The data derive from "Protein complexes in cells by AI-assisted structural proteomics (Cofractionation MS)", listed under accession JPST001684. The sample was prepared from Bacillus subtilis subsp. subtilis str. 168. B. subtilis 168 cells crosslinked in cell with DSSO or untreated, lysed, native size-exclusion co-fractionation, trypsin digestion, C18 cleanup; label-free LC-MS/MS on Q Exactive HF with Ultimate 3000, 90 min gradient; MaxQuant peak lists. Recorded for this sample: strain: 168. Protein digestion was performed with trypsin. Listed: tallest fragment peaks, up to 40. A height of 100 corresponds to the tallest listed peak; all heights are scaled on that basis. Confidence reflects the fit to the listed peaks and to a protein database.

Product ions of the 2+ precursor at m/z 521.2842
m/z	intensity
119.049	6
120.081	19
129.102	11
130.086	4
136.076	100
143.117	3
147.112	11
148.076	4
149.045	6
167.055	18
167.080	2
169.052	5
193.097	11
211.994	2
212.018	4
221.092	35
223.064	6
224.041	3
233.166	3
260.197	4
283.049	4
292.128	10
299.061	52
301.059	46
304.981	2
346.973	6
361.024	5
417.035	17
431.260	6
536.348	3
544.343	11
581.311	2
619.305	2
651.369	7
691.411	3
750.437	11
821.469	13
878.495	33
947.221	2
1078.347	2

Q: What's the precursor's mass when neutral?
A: Subtract 1.00728 from the m/z and multiply the result by 2: 1040.554 Da.

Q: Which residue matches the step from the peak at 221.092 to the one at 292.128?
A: With a residue mass of 71.037, alanine (A) matches the gap of 71.036.

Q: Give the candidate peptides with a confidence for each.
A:
1. YGAVDYLIK [strong]

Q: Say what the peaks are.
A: 136.08 (imm. Y), 221.09 (b2), 878.50 (y8), 821.47 (y7), 147.11 (y1), 193.10 (a2), 750.44 (y6), 129.10 (y1-H2O), 292.13 (b3), 651.37 (y5), 130.09 (y1-NH3), 260.20 (y2), 536.35 (y4)

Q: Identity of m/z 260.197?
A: The peak at m/z 260.197 is y2: the last 2 residues (IK), charge 1+.

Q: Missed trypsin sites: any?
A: Missed sites: 0.